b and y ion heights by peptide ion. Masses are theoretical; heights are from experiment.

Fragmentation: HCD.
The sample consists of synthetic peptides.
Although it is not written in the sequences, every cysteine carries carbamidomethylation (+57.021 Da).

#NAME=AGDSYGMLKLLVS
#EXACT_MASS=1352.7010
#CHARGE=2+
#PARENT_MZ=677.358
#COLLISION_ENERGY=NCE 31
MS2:
106.050, 12.00 "y1"
129.066, 20.00 "b2"
205.118, 100.00 "y2"
244.093, 47.00 "b3"
318.202, 5.00 "y3"
331.125, 40.99 "b4"
431.286, 3.00 "y4"
462.218, 10.00 "b9^2"
494.188, 18.99 "b5"
518.760, 18.01 "b10^2"
551.210, 6.00 "b6"
559.381, 32.01 "y5"
575.302, 8.00 "b11^2"
624.836, 1.00 "b12^2"
672.465, 26.00 "y6"
682.250, 18.01 "b7"
795.334, 30.00 "b8"
803.506, 11.00 "y7"
860.527, 54.98 "y8"
923.429, 27.00 "b9"
1023.591, 15.00 "y9"
1036.513, 87.99 "b10"
1110.623, 7.00 "y10"
1149.597, 93.02 "b11"
1225.650, 2.00 "y11"
1248.666, 3.00 "b12"

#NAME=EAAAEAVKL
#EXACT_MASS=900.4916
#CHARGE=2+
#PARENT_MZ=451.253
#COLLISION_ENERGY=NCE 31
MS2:
132.102, 18.01 "y1"
201.087, 54.98 "b2"
260.197, 100.00 "y2"
272.124, 52.98 "b3"
315.695, 3.00 "y6^2"
343.161, 27.00 "b4"
359.265, 20.00 "y3"
430.302, 37.99 "y4"
559.345, 43.99 "y5"
630.382, 40.99 "y6"
701.419, 31.01 "y7"

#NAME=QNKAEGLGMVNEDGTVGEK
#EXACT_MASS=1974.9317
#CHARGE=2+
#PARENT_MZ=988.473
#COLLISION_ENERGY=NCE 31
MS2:
147.113, 7.69 "y1"
243.109, 7.69 "b2"
333.177, 92.29 "y3"
371.204, 7.69 "b3"
432.245, 38.45 "y4"
442.241, 15.38 "b4"
571.283, 15.38 "b5"
590.314, 100.00 "y6"
628.305, 7.69 "b6"
705.341, 46.14 "y7"
834.384, 15.38 "y8"
867.422, 38.45 "y17^2"
924.444, 38.45 "y18^2"
948.427, 61.52 "y9"
1047.495, 46.14 "y10"
1178.536, 15.38 "y11"
1235.557, 92.29 "y12"
1405.663, 69.24 "y14"
1534.705, 30.76 "y15"

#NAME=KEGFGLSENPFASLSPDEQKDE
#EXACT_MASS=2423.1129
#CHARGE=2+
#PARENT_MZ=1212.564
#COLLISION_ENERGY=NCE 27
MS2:
258.145, 7.00 "b2"
263.087, 2.00 "y2"
315.166, 7.00 "b3"
391.182, 52.98 "y3"
462.235, 16.00 "b4"
519.241, 33.01 "y4"
632.340, 29.00 "b6"
648.284, 32.01 "y5"
719.372, 10.00 "b7"
763.310, 6.00 "y6"
831.412, 5.00 "b16^2"
848.415, 23.00 "b8"
860.363, 100.00 "y7"
947.395, 58.98 "y8"
962.458, 43.99 "b9"
1059.510, 3.00 "b10"
1060.479, 12.00 "y9"
1081.524, 2.00 "b20^2"
1147.511, 27.00 "y10"
1148.516, 41.99 "y21^2"
1206.579, 9.00 "b11"
1218.548, 10.00 "y11"
1277.616, 10.00 "b12"
1365.617, 6.00 "y12"
1462.670, 4.00 "y13"

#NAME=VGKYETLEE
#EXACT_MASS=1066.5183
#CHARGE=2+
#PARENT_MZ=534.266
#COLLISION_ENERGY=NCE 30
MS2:
148.060, 100.00 "y1"
157.097, 6.82 "b2"
277.103, 28.42 "y2"
285.192, 10.23 "b3"
339.676, 2.27 "b6^2"
390.187, 3.41 "y3"
396.219, 7.95 "b7^2"
448.255, 7.95 "b4"
460.740, 7.95 "b8^2"
491.235, 4.54 "y4"
577.298, 19.32 "b5"
678.346, 32.96 "b6"
791.430, 61.38 "b7"
911.436, 6.82 "y7"
920.472, 28.42 "b8"
968.457, 28.42 "y8"

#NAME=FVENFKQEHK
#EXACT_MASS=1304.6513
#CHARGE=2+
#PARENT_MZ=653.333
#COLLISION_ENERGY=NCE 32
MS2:
147.113, 32.01 "y1"
247.144, 91.99 "b2"
284.172, 48.00 "y2"
335.188, 1.00 "y5^2"
376.187, 17.00 "b3"
408.722, 4.00 "y6^2"
413.214, 15.00 "y3"
465.743, 21.00 "y7^2"
490.230, 13.00 "b4"
530.265, 56.98 "y8^2"
541.273, 32.01 "y4"
579.799, 42.99 "y9^2"
637.298, 11.00 "b5"
669.368, 45.00 "y5"
765.393, 3.00 "b6"
816.436, 35.01 "y6"
893.452, 7.00 "b7"
930.479, 50.00 "y7"
1022.494, 18.01 "b8"
1059.522, 100.00 "y8"
1158.590, 6.00 "y9"
1159.553, 13.00 "b9"

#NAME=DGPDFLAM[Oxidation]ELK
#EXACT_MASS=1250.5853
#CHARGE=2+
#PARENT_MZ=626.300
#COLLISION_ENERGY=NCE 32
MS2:
147.113, 20.00 "y1"
173.056, 6.00 "b2"
260.197, 22.00 "y2"
270.108, 23.00 "b3"
385.135, 20.00 "b4"
389.239, 12.00 "y3"
532.204, 16.00 "b5"
536.275, 24.00 "y4"
540.276, 72.02 "y9^2"
568.786, 4.00 "y10^2"
607.312, 100.00 "y5"
645.288, 4.00 "b6"
716.325, 2.00 "b7"
720.396, 91.02 "y6"
867.464, 64.99 "y7"
982.491, 48.00 "y8"
1079.544, 7.00 "y9"

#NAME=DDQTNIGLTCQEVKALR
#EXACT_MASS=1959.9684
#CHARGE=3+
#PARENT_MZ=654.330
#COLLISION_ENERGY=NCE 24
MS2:
231.061, 5.00 "b2"
359.120, 6.00 "b3"
359.240, 1.00 "y3"
460.167, 6.00 "b4"
502.271, 3.00 "y8^2"
552.795, 11.00 "y9^2"
574.210, 3.00 "b5"
609.337, 7.00 "y10^2"
637.848, 100.00 "y11^2"
687.294, 9.00 "b6"
694.390, 22.00 "y12^2"
751.411, 27.00 "y13^2"
801.935, 32.01 "y14^2"
865.965, 5.00 "y15^2"

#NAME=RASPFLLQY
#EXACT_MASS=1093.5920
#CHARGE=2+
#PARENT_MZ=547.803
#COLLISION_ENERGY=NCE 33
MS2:
182.081, 20.00 "y1"
280.153, 1.00 "b5^2"
310.140, 7.00 "y2"
315.178, 2.00 "b3"
336.695, 3.00 "b6^2"
412.230, 1.00 "b4"
423.224, 1.00 "y3"
559.299, 39.99 "b5"
672.383, 100.00 "b6"
785.467, 47.00 "b7"
913.525, 16.00 "b8"